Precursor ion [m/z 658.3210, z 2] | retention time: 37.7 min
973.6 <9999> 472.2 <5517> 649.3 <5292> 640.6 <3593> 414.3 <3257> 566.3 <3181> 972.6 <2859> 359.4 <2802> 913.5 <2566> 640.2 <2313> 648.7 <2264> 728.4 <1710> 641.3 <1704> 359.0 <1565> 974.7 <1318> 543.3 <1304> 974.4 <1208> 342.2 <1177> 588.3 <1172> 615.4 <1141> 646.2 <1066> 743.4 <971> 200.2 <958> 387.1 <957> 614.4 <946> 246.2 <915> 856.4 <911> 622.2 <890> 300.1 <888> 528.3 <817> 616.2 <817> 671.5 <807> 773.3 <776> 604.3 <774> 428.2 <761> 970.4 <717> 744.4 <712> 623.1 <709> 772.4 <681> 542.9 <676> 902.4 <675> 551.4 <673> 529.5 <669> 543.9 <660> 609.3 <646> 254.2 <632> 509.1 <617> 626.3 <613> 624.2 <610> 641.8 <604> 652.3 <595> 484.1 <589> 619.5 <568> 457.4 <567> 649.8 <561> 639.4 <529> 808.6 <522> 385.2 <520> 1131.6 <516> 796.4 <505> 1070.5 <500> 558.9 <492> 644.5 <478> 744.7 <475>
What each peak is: 246.2 y2 | 414.3 y4 | 543.3 y5 | 671.5 y6 | 728.4 y7 | 856.4 y8 | 913.5 y9 | 457.4 y9++ | 1131.6 y11 | 566.3 y11++ | 588.3 b6 | 773.3 b8 | 902.4 b9 | 1070.5 b11 | 300.1 y3-NH3 | 254.2 b3-H2O | 385.2 b4-H2O | 649.3 prec-H2O++
Call: AISMGQGQEPAAR
Confidence: 99%
Modified residues: none
Elemental formula: C53H90N18O19S
Calculated monoisotopic mass: 1314.6350 Da
Precursor error: -5.8 ppm
Bonds covered: 8 of 12
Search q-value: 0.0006
Measured neutral mass: 1314.627 Da
Residues the ladder does not order: A1-I2, S3-M4, P10-A11, A12-R13

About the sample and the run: Organism: Prymnesium parvum. Sample details: strain: 12B1; material: lyophilized cell pellet; extract: tryptic peptides (urea/SDS lysate). Digestion of the proteins employed trypsin. Fragmentation was carried out by CID, with Orbitrap Fusion as the instrument. Low-resolution MS/MS; allow 0.5 m/z on fragment masses.